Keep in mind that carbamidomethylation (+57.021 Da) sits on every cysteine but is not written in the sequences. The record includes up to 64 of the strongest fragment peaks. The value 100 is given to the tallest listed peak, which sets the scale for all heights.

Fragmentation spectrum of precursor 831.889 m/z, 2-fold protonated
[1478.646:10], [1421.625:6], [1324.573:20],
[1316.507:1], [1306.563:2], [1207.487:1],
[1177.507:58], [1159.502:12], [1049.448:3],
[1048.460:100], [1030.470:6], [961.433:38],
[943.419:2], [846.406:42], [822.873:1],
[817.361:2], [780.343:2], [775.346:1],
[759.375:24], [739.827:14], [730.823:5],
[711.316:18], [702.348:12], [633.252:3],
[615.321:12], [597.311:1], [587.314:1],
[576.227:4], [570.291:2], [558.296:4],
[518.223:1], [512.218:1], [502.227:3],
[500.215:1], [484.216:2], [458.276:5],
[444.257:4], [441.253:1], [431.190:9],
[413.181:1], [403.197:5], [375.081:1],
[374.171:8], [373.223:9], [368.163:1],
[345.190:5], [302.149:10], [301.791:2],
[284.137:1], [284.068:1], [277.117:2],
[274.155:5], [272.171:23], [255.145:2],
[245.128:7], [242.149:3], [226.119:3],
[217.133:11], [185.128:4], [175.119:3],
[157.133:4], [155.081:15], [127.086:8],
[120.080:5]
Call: LAGPFESDSGSGNATPR 0.99
Modified residues: none; Chemical formula: C69H107N21O27; Theoretical neutral mass: 1661.7645 Da; Matched intensity: 90%; Cleavages seen: 16 of 16; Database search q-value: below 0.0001; Protein: Uncharacterized protein (SMACR_04373, A0A8S8ZHL8); Organism: Sordaria macrospora; Measured neutral mass: 1661.763 Da; Order taken from the database: none
Fragment matches:
- b11, 1048.46
- y12, 1177.51
- y9, 846.41
- b10, 961.43
- y8, 759.38
- y2, 272.17
- y13, 1324.57
- y14++, 711.32
- GP internal, 155.08
- y15++, 739.83
- b7, 702.35
- b6, 615.32
- y12-H2O, 1159.50
- PF-CO internal, 217.13
- GPF internal, 302.15
- y15, 1478.65
- y3, 373.22
- GPFE internal, 431.19
- GP-CO internal, 127.09
- PFE internal, 374.17
- PF internal, 245.13
- y14, 1421.63
- y15-H2O++, 730.82
- imm. F, 120.08
- y4, 444.26
- b2, 185.13
- a2, 157.13
- y5, 558.30
- PFESD internal, 576.23
- AGP internal, 226.12
- b3, 242.15
- y1, 175.12
- FE internal, 277.12
- y2-NH3, 255.15
- b10-H2O, 943.42
- y13-H2O, 1306.56
- b8, 817.36
- y16++, 775.35
- a6, 587.31
- precursor-H2O++, 822.87

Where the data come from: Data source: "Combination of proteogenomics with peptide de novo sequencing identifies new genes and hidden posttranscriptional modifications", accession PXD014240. The sample was prepared from Sordaria macrospora. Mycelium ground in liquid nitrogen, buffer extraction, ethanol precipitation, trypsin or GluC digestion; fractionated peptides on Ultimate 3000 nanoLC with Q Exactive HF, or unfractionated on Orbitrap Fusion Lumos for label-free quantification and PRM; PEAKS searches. Conditions of this sample: strain: R19027 (wild type); genotype: wild type; genome: PRJNA391581; material: mycelium; time: 7 days; medium: BMM liquid medium; method: trypsin digestion, pH 8. Cleavage enzyme: trypsin.